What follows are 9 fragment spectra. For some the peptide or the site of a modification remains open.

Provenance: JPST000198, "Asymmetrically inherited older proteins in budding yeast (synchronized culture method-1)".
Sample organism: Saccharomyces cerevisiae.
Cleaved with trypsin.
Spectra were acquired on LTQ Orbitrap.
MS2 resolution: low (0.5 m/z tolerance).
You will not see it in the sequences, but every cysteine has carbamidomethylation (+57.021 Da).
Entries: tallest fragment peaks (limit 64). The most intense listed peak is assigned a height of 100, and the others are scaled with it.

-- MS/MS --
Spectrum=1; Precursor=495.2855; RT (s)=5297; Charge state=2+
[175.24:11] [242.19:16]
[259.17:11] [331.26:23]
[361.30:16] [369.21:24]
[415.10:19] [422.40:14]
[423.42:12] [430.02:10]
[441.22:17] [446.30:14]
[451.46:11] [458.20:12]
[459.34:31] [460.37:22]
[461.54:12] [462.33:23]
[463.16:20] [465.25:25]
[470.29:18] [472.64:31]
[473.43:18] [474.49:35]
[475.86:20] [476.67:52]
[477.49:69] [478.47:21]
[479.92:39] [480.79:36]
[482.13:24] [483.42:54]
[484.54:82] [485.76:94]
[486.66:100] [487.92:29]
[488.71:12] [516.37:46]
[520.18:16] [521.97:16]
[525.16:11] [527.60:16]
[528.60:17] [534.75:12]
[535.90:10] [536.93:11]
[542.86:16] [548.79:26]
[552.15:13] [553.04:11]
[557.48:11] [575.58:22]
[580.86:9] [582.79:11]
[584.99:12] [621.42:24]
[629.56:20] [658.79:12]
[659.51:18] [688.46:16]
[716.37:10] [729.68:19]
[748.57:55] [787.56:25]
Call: AMVLLMGVR
Posterior probability: 99%
Formula: C43H80N12O10S2; Share of listed intensity explained: 16%; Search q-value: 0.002; Taxon: Saccharomyces cerevisiae
Labelled peaks:
- y1 or a2, 175.24
- y3, 331.26
- y4, 462.33
- precursor-H2O²⁺, 486.66
- y5, 575.58
- b6, 659.51
- y6, 688.46
- b7, 716.37
- y7, 787.56

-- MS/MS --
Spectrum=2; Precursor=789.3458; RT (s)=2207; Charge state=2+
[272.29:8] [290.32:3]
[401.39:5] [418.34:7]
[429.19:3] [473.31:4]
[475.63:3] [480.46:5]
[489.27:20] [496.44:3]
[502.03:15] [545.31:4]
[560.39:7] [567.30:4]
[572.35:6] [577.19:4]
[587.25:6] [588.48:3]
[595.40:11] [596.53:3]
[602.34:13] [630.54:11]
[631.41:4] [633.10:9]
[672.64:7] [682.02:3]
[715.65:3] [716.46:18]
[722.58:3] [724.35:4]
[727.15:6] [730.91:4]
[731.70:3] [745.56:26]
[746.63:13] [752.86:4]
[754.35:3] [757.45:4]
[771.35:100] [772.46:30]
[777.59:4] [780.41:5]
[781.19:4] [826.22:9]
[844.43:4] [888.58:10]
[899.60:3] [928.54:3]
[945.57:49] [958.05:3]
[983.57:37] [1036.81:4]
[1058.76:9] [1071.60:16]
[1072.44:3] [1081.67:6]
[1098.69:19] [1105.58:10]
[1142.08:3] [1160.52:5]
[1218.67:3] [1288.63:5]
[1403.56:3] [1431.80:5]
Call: ECDDIGTANIAQDR
Posterior probability: 99%
Formula: C61H100N20O27S; Share of listed intensity explained: 33%; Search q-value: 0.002; Taxon: Saccharomyces cerevisiae
Labelled peaks:
- y3-NH3, 401.39
- y3, 418.34
- y9²⁺, 473.31
- y4, 489.27
- b4-H2O, 502.03
- y5, 602.34
- b5, 633.10
- y6, 716.46
- precursor-H2O²⁺, 780.41
- b8-H2O, 844.43
- y8, 888.58
- y9-NH3, 928.54
- y9, 945.57
- y10, 1058.76
- b10-H2O, 1071.60
- b11, 1160.52
- b13, 1403.56
- y13-NH3, 1431.80

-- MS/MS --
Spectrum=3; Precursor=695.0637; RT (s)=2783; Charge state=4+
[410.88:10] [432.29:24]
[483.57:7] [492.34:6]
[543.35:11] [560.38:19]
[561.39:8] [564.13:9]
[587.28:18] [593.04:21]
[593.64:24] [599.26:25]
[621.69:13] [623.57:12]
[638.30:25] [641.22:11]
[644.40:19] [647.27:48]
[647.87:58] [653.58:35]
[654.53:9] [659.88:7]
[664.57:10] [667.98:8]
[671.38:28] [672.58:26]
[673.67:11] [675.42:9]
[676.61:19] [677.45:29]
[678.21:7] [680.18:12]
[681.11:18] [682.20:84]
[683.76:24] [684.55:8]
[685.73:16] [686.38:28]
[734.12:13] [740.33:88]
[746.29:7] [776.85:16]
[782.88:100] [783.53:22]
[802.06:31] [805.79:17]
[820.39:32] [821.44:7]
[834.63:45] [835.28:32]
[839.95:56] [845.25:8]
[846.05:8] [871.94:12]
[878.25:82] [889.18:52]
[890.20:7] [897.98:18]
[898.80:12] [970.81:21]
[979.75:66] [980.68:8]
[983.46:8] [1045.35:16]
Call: RFESSINTHPHAADGSSYMEQGNNK
Posterior probability: 90%
Formula: C115H173N37O42S; Share of listed intensity explained: 36%; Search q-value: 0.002; Taxon: Saccharomyces cerevisiae
Labelled peaks:
- y7²⁺, 410.88
- y4, 432.29
- y5-NH3, 543.35
- y5, 560.38
- y5 isotope, 561.39
- b18³⁺, 653.58
- y6-H2O, 671.38
- b20³⁺, 740.33
- b22³⁺ or b15-H2O²⁺, 802.06
- y7, 820.39
- y7 isotope, 821.44
- b7, 834.63
- b23³⁺, 839.95
- b17-H2O²⁺, 889.18
- b17²⁺, 897.98
- b18²⁺, 979.75
- y8, 983.46
- b19²⁺, 1045.35

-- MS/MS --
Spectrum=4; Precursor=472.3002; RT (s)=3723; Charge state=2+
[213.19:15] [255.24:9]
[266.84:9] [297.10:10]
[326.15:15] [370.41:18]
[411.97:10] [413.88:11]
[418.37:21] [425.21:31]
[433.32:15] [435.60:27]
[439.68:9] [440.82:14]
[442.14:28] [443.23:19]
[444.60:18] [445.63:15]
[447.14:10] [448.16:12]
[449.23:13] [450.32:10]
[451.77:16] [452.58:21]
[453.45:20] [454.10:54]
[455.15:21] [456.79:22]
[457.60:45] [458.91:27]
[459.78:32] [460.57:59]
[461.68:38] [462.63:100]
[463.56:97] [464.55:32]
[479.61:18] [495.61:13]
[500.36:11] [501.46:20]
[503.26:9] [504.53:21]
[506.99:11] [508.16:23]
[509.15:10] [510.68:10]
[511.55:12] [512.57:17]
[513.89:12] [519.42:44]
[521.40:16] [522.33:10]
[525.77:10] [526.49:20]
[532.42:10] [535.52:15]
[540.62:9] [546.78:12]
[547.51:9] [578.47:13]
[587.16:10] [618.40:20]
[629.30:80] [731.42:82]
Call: VILVTGVSR
Posterior probability: 95%
Formula: C42H78N12O12; Share of listed intensity explained: 17%; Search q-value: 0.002; Taxon: Saccharomyces cerevisiae
Labelled peaks:
- b2, 213.19
- b3, 326.15
- y4, 418.37
- b4, 425.21
- y5, 519.42
- b5, 526.49
- y6, 618.40
- y7, 731.42

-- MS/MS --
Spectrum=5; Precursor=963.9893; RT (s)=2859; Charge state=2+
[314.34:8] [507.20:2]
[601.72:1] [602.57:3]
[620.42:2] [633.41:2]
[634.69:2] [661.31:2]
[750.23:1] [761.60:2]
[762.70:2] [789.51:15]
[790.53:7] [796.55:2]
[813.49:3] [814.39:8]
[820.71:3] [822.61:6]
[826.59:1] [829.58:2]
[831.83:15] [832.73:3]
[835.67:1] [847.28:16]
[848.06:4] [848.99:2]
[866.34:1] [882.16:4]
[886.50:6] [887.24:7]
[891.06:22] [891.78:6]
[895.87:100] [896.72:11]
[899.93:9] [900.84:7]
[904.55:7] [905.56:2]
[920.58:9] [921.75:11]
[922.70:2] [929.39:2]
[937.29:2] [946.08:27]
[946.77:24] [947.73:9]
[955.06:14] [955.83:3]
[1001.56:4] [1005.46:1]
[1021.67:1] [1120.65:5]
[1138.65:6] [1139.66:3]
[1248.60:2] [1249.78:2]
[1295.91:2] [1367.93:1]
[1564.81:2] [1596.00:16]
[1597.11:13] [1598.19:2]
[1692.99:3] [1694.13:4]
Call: HPPSFISQEDRPIFEK
Posterior probability: 99%
Formula: C88H131N23O26; Share of listed intensity explained: 53%; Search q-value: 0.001; Taxon: Saccharomyces cerevisiae
Labelled peaks:
- b3-H2O, 314.34
- y5, 633.41
- b6-H2O, 661.31
- y6, 789.51
- y6 isotope, 790.53
- y14²⁺, 847.28
- b15²⁺, 891.06
- y15²⁺, 895.87
- y7, 904.55
- y7 isotope, 905.56
- precursor-H2O²⁺, 955.06
- b10-H2O, 1120.65
- b10, 1138.65
- b10 isotope, 1139.66
- y10, 1248.60
- y10 isotope, 1249.78
- y13, 1596.00
- y13 isotope, 1597.11
- y14, 1692.99
- y14 isotope, 1694.13

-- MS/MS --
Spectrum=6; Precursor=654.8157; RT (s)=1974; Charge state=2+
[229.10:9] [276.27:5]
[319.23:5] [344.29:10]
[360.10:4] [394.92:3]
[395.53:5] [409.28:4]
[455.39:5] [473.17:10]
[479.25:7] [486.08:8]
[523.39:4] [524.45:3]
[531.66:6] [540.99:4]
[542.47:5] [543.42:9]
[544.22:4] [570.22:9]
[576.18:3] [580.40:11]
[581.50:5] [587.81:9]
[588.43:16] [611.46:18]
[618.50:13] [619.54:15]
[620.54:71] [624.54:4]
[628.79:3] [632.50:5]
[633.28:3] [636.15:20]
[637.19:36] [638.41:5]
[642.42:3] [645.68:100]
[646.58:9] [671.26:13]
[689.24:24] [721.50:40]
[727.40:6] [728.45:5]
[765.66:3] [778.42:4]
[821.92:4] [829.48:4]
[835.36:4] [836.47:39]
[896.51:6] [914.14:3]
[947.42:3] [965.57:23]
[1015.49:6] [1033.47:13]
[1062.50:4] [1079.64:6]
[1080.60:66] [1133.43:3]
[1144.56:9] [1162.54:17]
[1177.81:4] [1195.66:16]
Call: QTISSGDESKEK
Posterior probability: 70%
Labelled peaks:
- y2, 276.27
- y4-H2O, 473.17
- y5, 620.54
- precursor-H2O²⁺, 645.68
- b7-H2O, 671.26
- b7, 689.24
- b10-H2O, 1015.49
- b10, 1033.47
- y10-NH3, 1062.50
- y10, 1079.64
- b11-H2O, 1144.56
- b11, 1162.54

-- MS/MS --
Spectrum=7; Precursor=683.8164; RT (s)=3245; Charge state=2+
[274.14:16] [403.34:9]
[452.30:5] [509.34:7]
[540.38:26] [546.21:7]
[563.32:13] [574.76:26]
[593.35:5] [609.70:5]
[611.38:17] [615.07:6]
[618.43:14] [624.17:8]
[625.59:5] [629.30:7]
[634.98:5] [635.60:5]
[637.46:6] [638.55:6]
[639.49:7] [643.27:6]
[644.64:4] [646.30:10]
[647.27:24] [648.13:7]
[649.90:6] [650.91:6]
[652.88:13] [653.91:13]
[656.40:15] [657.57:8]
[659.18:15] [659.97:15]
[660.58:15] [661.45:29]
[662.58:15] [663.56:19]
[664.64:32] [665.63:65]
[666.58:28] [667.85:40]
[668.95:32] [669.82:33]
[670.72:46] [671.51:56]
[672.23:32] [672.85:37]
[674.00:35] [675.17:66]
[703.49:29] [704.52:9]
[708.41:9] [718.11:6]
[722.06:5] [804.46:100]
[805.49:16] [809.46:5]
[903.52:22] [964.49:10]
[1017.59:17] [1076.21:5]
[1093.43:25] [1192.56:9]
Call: MSMNVTYHEVR
Posterior probability: 99%
Formula: C57H91N17O18S2; Share of listed intensity explained: 39%; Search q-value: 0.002; Taxon: Saccharomyces cerevisiae
Labelled peaks:
- y2, 274.14
- y3, 403.34
- y7²⁺, 452.30
- y8²⁺, 509.34
- y4, 540.38
- b5-NH3, 546.21
- b5, 563.32
- y9²⁺, 574.76
- y10²⁺, 618.43
- b6-H2O, 646.30
- b6-NH3, 647.27
- b6-NH3 isotope, 648.13
- precursor-H2O²⁺, 675.17
- y5, 703.49
- y5 isotope, 704.52
- y6, 804.46
- y6 isotope, 805.49
- b7-H2O, 809.46
- y7, 903.52
- b8, 964.49
- y8, 1017.59
- b9, 1093.43
- b10, 1192.56

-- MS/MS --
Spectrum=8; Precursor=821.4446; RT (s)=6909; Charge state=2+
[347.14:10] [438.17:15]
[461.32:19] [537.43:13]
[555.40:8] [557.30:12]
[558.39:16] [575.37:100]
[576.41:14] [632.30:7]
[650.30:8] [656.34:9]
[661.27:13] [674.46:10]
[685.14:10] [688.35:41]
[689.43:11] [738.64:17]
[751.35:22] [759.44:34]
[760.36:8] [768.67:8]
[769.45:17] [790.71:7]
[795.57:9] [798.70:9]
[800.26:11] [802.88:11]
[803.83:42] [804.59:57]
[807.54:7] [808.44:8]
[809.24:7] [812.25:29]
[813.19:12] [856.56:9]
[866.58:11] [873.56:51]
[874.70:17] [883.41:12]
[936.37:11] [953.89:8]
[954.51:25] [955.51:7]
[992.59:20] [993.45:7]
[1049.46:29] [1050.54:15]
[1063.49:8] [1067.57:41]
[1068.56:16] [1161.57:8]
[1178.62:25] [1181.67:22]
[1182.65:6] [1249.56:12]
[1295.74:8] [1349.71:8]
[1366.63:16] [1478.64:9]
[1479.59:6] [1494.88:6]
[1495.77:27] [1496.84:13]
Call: LSM(+15.99)LNIRYPMLFK
Posterior probability: 98%
Formula: C76H124N18O18S2; Share of listed intensity explained: 37%; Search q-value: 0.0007; Taxon: Saccharomyces cerevisiae
Labelled peaks:
- b4, 461.32
- b5-H2O, 557.30
- b5-NH3, 558.39
- b5, 575.37
- b5 isotope, 576.41
- b6, 688.35
- b6 isotope, 689.43
- precursor-H2O²⁺, 812.25
- y7, 954.51
- y7 isotope, 955.51
- y8, 1067.57
- y8 isotope, 1068.56
- y9, 1181.67
- y9 isotope, 1182.65
- b12, 1495.77
- b12 isotope, 1496.84

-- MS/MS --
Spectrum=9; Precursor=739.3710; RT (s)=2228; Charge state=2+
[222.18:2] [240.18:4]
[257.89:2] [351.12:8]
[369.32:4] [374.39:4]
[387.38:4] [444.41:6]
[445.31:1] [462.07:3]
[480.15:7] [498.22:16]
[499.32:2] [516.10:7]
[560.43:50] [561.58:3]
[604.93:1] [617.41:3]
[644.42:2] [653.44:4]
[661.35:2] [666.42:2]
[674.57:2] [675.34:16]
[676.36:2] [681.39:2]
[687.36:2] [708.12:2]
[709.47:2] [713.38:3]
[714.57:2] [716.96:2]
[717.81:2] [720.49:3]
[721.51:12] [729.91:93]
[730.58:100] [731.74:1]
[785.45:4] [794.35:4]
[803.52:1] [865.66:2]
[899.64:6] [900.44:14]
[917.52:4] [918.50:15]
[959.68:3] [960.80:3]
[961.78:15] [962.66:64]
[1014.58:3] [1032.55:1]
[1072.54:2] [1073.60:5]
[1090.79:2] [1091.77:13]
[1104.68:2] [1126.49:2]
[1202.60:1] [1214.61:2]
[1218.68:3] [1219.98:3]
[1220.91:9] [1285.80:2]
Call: no confident match